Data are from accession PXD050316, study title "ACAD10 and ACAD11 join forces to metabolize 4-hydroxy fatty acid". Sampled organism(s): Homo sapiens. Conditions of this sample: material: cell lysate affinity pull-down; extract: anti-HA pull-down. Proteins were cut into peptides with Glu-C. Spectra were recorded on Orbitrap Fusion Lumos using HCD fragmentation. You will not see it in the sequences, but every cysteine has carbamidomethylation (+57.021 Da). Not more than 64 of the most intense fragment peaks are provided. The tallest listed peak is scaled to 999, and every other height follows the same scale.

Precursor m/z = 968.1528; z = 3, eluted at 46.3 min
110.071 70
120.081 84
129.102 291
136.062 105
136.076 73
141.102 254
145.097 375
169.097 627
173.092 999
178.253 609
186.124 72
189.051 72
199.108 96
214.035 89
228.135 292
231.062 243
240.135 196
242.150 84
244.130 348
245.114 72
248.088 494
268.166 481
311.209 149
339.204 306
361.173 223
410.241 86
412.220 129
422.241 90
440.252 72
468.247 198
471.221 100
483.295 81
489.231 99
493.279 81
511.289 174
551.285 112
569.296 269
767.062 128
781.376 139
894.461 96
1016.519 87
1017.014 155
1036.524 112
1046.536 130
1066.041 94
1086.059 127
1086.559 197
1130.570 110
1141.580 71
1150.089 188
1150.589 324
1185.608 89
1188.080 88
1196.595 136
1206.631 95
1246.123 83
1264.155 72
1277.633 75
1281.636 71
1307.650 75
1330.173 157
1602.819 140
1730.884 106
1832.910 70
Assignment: TAAPAVAETPDIKLFGKWSTDDVQIND - strong, 90%
Modified residues: none
Formula: C129H200N32O44
Monoisotopic mass: 2901.4396 Da
Explained intensity: 48%
From protein: Small ribosomal subunit protein uS7 (RPS5, P46782)
Residues: 6-32
Species: Homo sapiens
Cleavage: one end was not made by the enzyme
Annotation: immonium F at 120.081, a2 at 145.097, b2 at 173.092, y2-NH3 at 231.062, internal AAP at 240.135, internal AVA at 242.150, b3 at 244.130, y2 at 248.088, internal PAV at 268.166, internal APAV at 339.204, y3 at 361.173, b5 at 412.220, internal PAVAE at 468.247, y4-H2O at 471.221, a6 at 483.295, y4 at 489.231, b6-H2O at 493.279, b6 at 511.289, internal PAVAET at 569.296, y21-NH3++ at 1188.080, y21++ at 1196.595, y22++ at 1246.123, y23++ at 1281.636, y24++ at 1330.173